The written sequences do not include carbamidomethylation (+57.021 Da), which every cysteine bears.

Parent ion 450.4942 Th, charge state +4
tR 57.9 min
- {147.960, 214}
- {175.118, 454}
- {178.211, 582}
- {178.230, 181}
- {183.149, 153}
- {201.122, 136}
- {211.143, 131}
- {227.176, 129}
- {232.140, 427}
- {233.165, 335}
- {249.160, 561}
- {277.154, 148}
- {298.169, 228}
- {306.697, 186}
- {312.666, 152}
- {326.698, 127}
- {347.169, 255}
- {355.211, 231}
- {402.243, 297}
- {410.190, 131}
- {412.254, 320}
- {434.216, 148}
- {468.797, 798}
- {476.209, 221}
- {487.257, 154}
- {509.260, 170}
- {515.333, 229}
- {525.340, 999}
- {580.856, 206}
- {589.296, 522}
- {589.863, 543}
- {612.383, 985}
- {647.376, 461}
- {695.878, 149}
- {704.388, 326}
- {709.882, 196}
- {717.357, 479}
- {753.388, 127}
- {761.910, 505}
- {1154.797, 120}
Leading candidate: YLDNDELLK[GG]HLRR, very high, 99%
Formula: C78H127N25O24 | Monoisotopic mass: 1797.9486 Da | Share of listed intensity explained: 45% | Bonds covered: 8 of 12 | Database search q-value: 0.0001
Fragment ions:
mz,ion
175.118,y1
412.254,y5++
468.797,y6++
525.340,y7++
589.863,y8++
647.376,y9++
704.388,y10++
761.910,y11++
277.154,b2
580.856,y8-H2O++
695.878,y10-NH3++
753.388,y11-NH3++
249.160,a2
227.176,internal-LL

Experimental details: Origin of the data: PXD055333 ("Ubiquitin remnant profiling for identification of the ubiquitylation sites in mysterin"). organism=Homo sapiens. Sample conditions: strain: HEK293T; material: cells; genotype: mysterin RING finger mutant (H4014N) overexpression; extract: K-ε-GG ubiquitin remnant peptide enrichment. The digestion used trypsin. Instrument: Orbitrap Fusion Lumos; fragmentation: HCD.